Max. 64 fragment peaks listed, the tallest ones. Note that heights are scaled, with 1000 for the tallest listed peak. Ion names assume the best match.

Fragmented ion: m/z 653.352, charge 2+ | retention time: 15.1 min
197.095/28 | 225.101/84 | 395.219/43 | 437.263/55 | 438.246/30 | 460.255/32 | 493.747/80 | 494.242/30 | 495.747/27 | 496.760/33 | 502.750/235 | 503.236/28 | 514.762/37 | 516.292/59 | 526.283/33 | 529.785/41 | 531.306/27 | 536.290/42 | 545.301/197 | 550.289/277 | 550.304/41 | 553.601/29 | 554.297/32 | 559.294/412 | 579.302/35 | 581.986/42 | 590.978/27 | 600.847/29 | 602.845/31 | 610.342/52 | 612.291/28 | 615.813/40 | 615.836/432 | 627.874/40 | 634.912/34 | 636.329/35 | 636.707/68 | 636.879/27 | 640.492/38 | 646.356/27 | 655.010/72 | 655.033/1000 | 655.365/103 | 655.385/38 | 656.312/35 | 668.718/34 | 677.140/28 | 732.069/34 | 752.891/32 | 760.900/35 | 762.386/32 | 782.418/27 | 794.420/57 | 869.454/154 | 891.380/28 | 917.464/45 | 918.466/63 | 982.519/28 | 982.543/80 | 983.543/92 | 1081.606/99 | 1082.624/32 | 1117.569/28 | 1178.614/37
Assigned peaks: 782.418 [y7], 869.454 [y8], 982.543 [y9], 1081.606 [y10], 225.101 [b2], 917.464 [b8], 502.750 [b9 2+], 1117.569 [b10], 559.294 [b10 2+], 615.836 [b11 2+], 493.747 [b9-H2O 2+], 494.242 [b9-NH3 2+], 550.289 [b10-H2O 2+], 983.543 [y9 M+1]
Candidate peptides:
#1 SHVISQHQSLLG | high
Modifications: none
Elemental formula: C56H92N18O18
Calculated monoisotopic mass: 1304.6837 Da
Matched intensity: 40%
Source protein: ATP synthase F(1) complex subunit alpha, mitochondrial (Atp5f1a, Q03265)
Residues: 513-524
Observed mass: 1304.689 Da
Residues whose order the peaks leave open: S1-H2, Q6-Q8

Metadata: The material is from Mus musculus. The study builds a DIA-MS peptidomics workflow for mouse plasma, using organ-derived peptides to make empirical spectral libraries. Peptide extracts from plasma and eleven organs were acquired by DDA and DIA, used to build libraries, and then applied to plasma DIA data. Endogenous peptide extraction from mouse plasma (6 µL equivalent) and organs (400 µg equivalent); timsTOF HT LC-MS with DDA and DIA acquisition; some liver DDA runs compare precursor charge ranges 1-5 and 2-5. Sample conditions: material: liver; extract: endogenous peptide extract. Protease treatment was omitted before the peptides were measured. The spectra were recorded on timsTOF HT.